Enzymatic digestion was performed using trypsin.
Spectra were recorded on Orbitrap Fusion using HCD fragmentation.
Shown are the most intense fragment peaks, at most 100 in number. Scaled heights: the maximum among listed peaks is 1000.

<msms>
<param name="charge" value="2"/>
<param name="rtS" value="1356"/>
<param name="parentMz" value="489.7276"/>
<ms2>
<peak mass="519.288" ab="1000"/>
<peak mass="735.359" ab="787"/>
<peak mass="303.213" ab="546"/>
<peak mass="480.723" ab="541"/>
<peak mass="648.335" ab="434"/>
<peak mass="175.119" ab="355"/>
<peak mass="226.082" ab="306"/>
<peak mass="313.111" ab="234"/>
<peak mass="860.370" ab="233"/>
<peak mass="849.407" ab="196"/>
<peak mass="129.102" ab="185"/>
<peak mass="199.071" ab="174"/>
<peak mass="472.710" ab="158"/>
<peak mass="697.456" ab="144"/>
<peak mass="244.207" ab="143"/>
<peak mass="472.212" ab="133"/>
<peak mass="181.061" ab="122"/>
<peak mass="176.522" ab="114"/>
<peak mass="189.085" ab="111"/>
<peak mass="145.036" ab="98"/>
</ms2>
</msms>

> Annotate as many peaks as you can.
175.119 is y1 +R, 303.213 is y2 +K, 519.288 is y4 +SE, 648.335 is y5 +E, 735.359 is y6 +S, 849.407 is y7 +N, 226.082 is b2-H2O, 313.111 is b3-H2O, 480.723 is precursor-H2O++

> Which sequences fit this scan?
1) ENSESEKR (0.99)

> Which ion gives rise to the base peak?
m/z 519.288, ion y4, the last 4 residues (SEKR), charge 1+.

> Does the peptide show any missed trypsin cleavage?
Number missed: 1, directly after K7.

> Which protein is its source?
Peptidyl-prolyl cis-trans isomerase G (PPIG, Q13427), residues 656 to 663.

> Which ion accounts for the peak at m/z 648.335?
Ion y5 is the peak at m/z 648.335: the last 5 residues (ESEKR), charge 1+.